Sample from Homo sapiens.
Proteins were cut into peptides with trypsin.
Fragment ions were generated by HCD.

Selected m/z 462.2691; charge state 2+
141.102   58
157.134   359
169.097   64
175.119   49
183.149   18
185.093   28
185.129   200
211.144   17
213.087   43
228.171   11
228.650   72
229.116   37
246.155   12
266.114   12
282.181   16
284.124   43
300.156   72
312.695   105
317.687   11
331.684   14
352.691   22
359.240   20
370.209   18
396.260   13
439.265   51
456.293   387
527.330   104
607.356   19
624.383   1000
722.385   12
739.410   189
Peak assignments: 624.383 y6 | 456.293 y4 | 157.134 a2 | 185.129 b2 | 739.410 y7 | 312.695 y6++ | 527.330 y5 | 300.156 b3 | 228.650 y4++ | 169.097 internal PA | 141.102 internal PA-CO | 439.265 y4-NH3 | 175.119 y1 | 284.124 internal DPA | 213.087 internal DP | 229.116 internal LD | 185.093 internal DP-CO | 359.240 y3 | 607.356 y6-NH3 | 183.149 internal PL-CO | 370.209 y7++ | 211.144 internal PL | 282.181 internal APL | 246.155 y2 | 722.385 y7-NH3
What it could be:
1) ALDPAPLAR - 0.99
Modified residues: none; Monoisotopic mass: 922.5236 Da; Backbone bonds with an ion: 7 of 8; From protein: Transmembrane protein 266 (TMEM266, Q2M3C6); Protein positions: 449-457; Order not shown by the fragments: A1-L2